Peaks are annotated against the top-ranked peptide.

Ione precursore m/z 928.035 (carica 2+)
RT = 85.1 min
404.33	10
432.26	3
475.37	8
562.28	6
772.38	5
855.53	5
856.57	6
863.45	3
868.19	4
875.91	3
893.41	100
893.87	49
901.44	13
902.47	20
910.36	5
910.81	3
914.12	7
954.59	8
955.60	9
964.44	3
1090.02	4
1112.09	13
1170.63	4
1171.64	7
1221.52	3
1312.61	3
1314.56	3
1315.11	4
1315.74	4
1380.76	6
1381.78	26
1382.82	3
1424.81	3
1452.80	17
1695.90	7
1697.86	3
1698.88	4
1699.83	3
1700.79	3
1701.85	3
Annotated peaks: y3 = 432.26 | y8 = 901.44 | y11 = 1170.63 | y13 = 1380.76 | b1 = 404.33 | b2 = 475.37 | b6 = 855.53 | b7 = 954.59
Peptide: [TMTpro]-VAPIGLVPGLSDEQR (prob. 0.90)
Calculated monoisotopic mass: 1854.0536 Da
Share of listed intensity explained: 15%
Cleavages seen: 6 of 14
Protein's organism: Streptomyces formicae
Measured neutral mass: 1854.055 Da
Residues the ladder does not order: P3-I4, G5-L6, P8-D12, E13-R15

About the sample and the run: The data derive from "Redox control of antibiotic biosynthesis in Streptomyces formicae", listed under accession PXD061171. The analysed material came from Streptomyces formicae. Conditions of this sample: material: whole-cell biomass; medium: SFM agar; time: 5 days growth. Proteolytic enzyme: trypsin. Instrument = Orbitrap Eclipse; fragmentation = CID. The fragment scans are low resolution (about ±0.5 m/z).